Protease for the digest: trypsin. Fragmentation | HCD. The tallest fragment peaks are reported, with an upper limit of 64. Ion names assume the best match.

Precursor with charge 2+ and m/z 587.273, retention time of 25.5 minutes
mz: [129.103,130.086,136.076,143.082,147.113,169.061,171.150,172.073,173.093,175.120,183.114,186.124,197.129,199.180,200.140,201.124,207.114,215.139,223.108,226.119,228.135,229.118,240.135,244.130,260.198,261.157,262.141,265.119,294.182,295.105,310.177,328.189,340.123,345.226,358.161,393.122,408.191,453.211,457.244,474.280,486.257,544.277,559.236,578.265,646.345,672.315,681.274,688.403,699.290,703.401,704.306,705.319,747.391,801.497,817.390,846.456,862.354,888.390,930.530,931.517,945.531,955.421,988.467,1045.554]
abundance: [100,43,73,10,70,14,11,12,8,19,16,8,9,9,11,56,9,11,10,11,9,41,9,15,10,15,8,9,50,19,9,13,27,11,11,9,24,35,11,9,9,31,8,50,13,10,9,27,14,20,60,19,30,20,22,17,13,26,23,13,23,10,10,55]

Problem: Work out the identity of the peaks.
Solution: 147.113 [y1], 294.182 [y2], 457.244 [y3], 544.277 [y4], 704.306 [y5], 817.390 [y6], 988.467 [y8], 129.103 [y1-H2O], 130.086 [y1-NH3], 169.061 [b2-NH3], 340.123 [b4-NH3], 453.211 [b5-NH3], 699.290 [b7-H2O], 862.354 [b8-H2O], 578.265 [p-H2O²⁺], 136.076 [immonium Y]

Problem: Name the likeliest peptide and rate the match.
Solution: QGGNIC(cam)SYFK 99%

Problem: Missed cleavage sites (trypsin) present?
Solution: No, none.

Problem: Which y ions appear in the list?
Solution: y1, y2, y3, y4, y5, y6 and y8.

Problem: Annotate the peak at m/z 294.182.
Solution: m/z 294.182 is assigned as y2, that is, the last 2 residues (FK), charge 1+.